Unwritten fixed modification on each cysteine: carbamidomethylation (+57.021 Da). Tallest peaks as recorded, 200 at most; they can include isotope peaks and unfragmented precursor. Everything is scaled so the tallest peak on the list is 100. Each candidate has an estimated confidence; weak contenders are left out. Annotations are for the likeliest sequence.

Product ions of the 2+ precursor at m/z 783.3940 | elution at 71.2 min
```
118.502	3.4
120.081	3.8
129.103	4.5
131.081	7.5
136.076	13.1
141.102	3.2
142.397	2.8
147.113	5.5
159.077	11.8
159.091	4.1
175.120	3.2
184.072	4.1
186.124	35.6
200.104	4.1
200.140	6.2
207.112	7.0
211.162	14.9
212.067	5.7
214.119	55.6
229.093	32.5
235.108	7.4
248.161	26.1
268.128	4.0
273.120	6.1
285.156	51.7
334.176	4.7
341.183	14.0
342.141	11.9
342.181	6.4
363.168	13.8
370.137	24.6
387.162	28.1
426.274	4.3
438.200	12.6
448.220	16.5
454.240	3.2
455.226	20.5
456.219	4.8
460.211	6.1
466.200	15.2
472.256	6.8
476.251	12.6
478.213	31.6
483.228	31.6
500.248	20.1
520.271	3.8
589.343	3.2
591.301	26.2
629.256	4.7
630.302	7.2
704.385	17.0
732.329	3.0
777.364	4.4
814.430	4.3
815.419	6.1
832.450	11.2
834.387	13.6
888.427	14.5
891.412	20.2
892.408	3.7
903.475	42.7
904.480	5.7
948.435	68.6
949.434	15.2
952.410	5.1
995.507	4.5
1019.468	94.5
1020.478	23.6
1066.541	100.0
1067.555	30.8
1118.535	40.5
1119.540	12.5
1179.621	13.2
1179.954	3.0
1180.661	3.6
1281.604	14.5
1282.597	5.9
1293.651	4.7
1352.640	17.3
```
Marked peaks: 147.113 y1+, 248.161 y2+, 478.213 y4+, 591.301 y5+, 704.385 y6+, 832.450 y7+, 903.475 y8+, 1066.541 y9+, 1179.621 y10+, 159.077 b2+, 273.120 b3+, 387.162 b4+, 500.248 b5+, 129.103 y1-H2O+, 460.211 y4-H2O+, 814.430 y7-H2O+, 815.419 y7-NH3+, 370.137 b4-NH3+, 483.228 b5-NH3+, 131.081 a2+, 363.168 int YAQ, 426.274 int AQII, 476.251 int IYAQ, 136.076 immonium Y, 904.480 y8+ isotope
Peptide: SANNIYAQIIDDTK (0.99)
Calculated monoisotopic mass: 1564.7733 Da
Precursor mass error: +0.1 ppm
Matched intensity: 38%
Backbone bonds with an ion: 11 of 13
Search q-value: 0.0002
Protein match: Large ribosomal subunit protein uL18 (rplR, Q18CH4)
Location: 36-49
Residues the ladder does not order: S1-A2

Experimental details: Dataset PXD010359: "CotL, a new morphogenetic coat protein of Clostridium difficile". The biological source of the sample is Clostridioides difficile 630. Sample conditions: strain: 630; material: spores; extract: total spore proteins, urea 8 M. The digestion used trypsin. Instrument: Q Exactive HF (fragmentation by HCD).